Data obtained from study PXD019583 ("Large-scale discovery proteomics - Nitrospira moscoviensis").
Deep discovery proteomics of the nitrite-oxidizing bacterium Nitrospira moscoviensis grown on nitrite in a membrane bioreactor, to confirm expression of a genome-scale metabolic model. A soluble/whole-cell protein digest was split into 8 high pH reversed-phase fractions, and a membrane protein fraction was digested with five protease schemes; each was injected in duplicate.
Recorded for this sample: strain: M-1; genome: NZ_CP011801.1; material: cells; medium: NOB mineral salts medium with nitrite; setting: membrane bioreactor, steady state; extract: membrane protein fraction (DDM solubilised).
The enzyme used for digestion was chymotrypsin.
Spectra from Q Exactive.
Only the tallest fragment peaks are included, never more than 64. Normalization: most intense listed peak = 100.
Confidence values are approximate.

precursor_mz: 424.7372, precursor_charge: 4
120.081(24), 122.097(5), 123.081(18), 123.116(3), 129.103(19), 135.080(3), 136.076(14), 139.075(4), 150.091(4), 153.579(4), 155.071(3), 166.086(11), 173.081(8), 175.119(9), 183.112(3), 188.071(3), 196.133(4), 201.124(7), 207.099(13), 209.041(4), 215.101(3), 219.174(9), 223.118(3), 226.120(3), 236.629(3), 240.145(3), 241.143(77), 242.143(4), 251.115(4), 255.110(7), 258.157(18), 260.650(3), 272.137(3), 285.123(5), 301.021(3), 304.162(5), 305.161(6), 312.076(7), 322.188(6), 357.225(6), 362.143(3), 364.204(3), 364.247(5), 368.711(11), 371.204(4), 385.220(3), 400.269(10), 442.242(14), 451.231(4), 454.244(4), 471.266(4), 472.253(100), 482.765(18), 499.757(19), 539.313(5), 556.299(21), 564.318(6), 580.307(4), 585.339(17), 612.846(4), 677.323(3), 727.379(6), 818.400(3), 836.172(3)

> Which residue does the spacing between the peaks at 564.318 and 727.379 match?
The two peaks differ by 163.061; this matches tyrosine (Y), residue mass 163.063.

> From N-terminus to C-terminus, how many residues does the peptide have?
Residues: 13.

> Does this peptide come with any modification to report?
No modifications to list.

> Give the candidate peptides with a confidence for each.
#1 TRVDILDRYIERF (99%)

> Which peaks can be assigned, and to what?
{"472.253": "b4", "120.081": "immonium F", "556.299": "y8++", "499.757": "y7++", "258.157": "b2", "585.339": "b5", "442.242": "y6++", "136.076": "immonium Y", "166.086": "y1", "357.225": "b3", "322.188": "y2", "727.379": "y5", "305.161": "y2-NH3", "564.318": "y4", "371.204": "y8+++", "612.846": "y9++", "454.244": "b4-H2O", "451.231": "y3", "272.137": "DR internal", "236.629": "b4++", "226.120": "y3++", "215.101": "VD internal", "385.220": "LDR internal", "240.145": "b2-H2O"}

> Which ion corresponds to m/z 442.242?
For m/z 442.242, the assignment is y6++: the last 6 residues (RYIERF), charge 2+.